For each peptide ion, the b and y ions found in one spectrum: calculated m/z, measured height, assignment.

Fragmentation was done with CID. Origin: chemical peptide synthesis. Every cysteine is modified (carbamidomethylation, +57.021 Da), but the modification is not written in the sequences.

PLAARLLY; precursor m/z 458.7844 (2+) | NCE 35
182.081	10	y1
211.144	22	b2
255.163	1	b5^2
282.181	6	b3
295.165	4	y2
311.705	5	b6^2
353.218	1	b4
368.247	31	b7^2
408.249	1	y3
410.258	2	y7^2
509.319	3	b5
564.350	4	y4
622.404	6	b6
635.388	13	y5
706.425	100	y6
735.488	17	b7
819.509	13	y7

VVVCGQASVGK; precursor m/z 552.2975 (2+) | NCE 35
199.144	16	b2
204.134	5	y2
298.213	7	b3
303.203	4	y3
390.235	7	y4
403.695	3	y8^2
453.229	100	y9^2
458.243	6	b4
461.272	5	y5
502.763	5	y10^2
515.265	1	b5
589.330	2	y6
643.323	3	b6
646.352	26	y7
714.360	5	b7
801.392	3	b8
806.383	41	y8
900.461	5	b9
905.451	59	y9
957.482	2	b10

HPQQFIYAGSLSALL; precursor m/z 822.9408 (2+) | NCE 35
403.255	2	y4
516.339	1	y5
565.275	3	b10^2
603.371	2	y6
621.817	3	b11^2
638.305	2	b5
660.393	4	y7
665.333	7	b12^2
700.852	24	b13^2
731.430	5	y8
751.389	14	b6
757.394	100	b14^2
894.493	10	y9
914.452	8	b7
985.489	9	b8
1007.577	2	y10
1042.510	3	b9
1129.542	4	b10
1242.627	8	b11
1329.659	3	b12
1400.696	4	b13

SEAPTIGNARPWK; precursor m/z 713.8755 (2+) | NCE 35
217.082	3	b2
288.119	4	b3
385.172	1	b4
430.245	13	y3
471.269	3	y8^2
486.219	1	b5
521.793	3	y9^2
570.320	100	y10^2
586.346	7	y4
599.304	6	b6
605.838	88	y11^2
640.823	3	b12^2
656.325	1	b7
657.383	7	y5
670.359	5	y12^2
770.368	1	b8
771.426	6	y6
828.448	48	y7
841.405	1	b9
941.532	10	y8
997.506	27	b10
1042.579	8	y9
1139.632	17	y10
1210.669	3	y11
1280.638	3	b12

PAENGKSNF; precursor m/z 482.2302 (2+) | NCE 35
166.086	15	y1
169.097	46	b2
280.129	6	y2
298.140	32	b3
299.153	4	b6^2
333.664	2	y6^2
342.669	1	b7^2
367.161	11	y3
398.185	2	y7^2
399.691	46	b8^2
412.183	28	b4
433.704	11	y8^2
469.204	9	b5
495.256	5	y4
552.278	35	y5
597.299	24	b6
666.321	55	y6
684.331	9	b7
795.363	100	y7
798.374	9	b8
866.400	45	y8

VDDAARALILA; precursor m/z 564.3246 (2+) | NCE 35
203.139	13	y2
215.103	1	b2
316.223	9	y3
401.167	1	b4
406.717	3	b8^2
429.307	2	y4
463.259	38	b9^2
472.204	2	b5
500.344	2	y5
519.801	100	b10^2
628.305	4	b6
656.445	2	y6
699.342	3	b7
727.482	3	y7
798.520	1	y8
812.426	31	b8
913.547	3	y9
925.510	84	b9